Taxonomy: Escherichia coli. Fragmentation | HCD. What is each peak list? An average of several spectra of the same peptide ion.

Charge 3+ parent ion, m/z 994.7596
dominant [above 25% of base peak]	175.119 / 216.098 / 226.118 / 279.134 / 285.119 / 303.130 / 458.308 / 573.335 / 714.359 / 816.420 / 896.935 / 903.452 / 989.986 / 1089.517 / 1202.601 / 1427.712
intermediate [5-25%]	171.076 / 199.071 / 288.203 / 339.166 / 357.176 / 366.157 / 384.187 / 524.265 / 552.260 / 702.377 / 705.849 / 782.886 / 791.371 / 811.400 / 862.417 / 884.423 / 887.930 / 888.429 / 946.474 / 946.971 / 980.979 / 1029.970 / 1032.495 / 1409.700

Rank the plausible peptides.
AWPGVWT(+79.97)NS(+79.97)VCGHPQLGESNEDAVIR
Certainty: high

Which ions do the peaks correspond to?
175.119 = y1; 288.203 = y2; 458.308 = y4; 573.335 = y5; 702.377 = y6; 816.420 = y7; 903.452 = y8; 1032.495 = y9; 1089.517 = y10; 1202.601 = y11; 1427.712 = y13; 714.359 = y13++; 782.886 = y14++; 811.400 = y15++; 1409.700 = y13-H2O; 705.849 = y13-NH3++; 226.118 = PQ internal

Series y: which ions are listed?
y1, y2, y4, y5, y6, y7, y8, y9, y10, y11, y13, y14 and y15.